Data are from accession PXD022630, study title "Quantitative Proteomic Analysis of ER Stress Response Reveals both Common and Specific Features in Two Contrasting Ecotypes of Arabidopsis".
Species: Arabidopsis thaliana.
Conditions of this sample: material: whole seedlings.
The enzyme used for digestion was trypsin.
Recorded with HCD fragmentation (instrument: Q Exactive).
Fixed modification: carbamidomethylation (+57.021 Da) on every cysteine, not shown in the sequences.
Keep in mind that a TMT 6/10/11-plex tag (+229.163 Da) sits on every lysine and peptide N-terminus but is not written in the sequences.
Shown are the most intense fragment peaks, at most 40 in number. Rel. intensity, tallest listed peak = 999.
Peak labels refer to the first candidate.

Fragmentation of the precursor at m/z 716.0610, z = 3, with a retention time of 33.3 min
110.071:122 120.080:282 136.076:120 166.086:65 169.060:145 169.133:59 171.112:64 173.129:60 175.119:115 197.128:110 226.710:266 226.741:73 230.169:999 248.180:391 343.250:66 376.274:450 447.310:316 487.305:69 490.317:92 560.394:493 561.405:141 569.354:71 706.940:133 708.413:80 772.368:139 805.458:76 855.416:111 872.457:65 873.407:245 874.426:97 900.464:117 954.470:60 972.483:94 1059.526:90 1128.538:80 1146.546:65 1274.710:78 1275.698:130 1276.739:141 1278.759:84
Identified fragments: 376.274 (y1 +K); 447.310 (y2 +A); 560.394 (y3 +L); 772.368 (b4); 873.407 (b5 +T); 972.483 (b6 +V); 1146.546 (b8 +SS); 954.470 (b6-H2O); 1128.538 (b8-H2O); 136.076 (Y immonium); 230.169 (cleaved tag); 561.405 (y3 iso1)
Match: YYSETVSSLNNVLAK (0.99)
Formula: C91[13C]8H158N20[15N]2O30
Matched intensity: 50%
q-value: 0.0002
Order taken from the database: Y1-E4, L9-V12